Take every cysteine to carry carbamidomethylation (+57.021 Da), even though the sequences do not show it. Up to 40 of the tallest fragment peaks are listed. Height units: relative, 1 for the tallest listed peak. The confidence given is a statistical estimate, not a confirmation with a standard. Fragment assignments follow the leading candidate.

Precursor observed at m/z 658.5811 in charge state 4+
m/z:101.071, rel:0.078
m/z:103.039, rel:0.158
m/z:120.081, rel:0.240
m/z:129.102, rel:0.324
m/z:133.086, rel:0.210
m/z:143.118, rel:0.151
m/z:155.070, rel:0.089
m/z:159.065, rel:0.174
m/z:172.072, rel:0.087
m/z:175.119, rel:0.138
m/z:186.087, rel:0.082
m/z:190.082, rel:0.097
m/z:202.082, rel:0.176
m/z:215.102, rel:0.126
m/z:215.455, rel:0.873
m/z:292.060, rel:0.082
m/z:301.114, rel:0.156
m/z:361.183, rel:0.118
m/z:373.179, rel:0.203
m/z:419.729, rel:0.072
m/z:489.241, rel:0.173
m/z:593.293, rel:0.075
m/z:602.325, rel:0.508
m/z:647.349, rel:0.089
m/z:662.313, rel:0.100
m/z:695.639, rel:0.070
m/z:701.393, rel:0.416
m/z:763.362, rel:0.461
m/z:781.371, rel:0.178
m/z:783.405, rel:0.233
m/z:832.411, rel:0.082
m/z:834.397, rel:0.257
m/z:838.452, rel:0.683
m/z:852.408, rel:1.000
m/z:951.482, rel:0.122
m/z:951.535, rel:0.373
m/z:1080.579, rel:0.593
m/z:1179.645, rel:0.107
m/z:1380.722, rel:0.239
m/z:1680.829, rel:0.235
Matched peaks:
y1 175.119
y3 361.183
y4 489.241
y5 602.325
y6 701.393
y7 838.452
y7++ 419.729
y8 951.535
y9 1080.579
y10 1179.645
y11++ 647.349
y12 1380.722
y14++ 783.405
y15 1680.829
b5 593.293
b7 781.371
b8 852.408
b9 951.482
y15-NH3++ 832.411
b4-NH3++ 215.102
b6-H2O 662.313
b7-H2O 763.362
b8-H2O 834.397
internal-GQ 186.087
internal-SN 202.082
internal-DGQ 301.114
immonium Q 101.071
immonium F 120.081
Interpretation: KSETFSTAVDGQSNVEIHVLQGER (99%)
Modified residues: none | Elemental formula: C111H179N33O41 | Calculated monoisotopic mass: 2630.2936 Da | Precursor mass error: +0.6 ppm | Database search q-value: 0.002 | Source protein: Chaperone protein DnaK2 (dnaK2, P22358) | Neutral mass: 2630.295 Da | Stretches of unproven order: K1-F5, S6-T7, G11-Q12, G22-E23

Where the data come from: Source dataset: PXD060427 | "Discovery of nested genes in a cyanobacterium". Origin (species): Synechocystis sp. PCC 6803. Experimental condition: strain: PCC 6803 wild type; material: cells; genotype: wild type carrying rhamnose-inducible FLAG-tagged protein plasmid; medium: CD medium, high-density cultivation; time: 24 h after rhamnose induction; extract: anti-FLAG co-immunoprecipitation eluate. Digest: trypsin. Which instrument? Q Exactive HF. Fragments with a clear isotope pattern were recalculated as singly charged ions.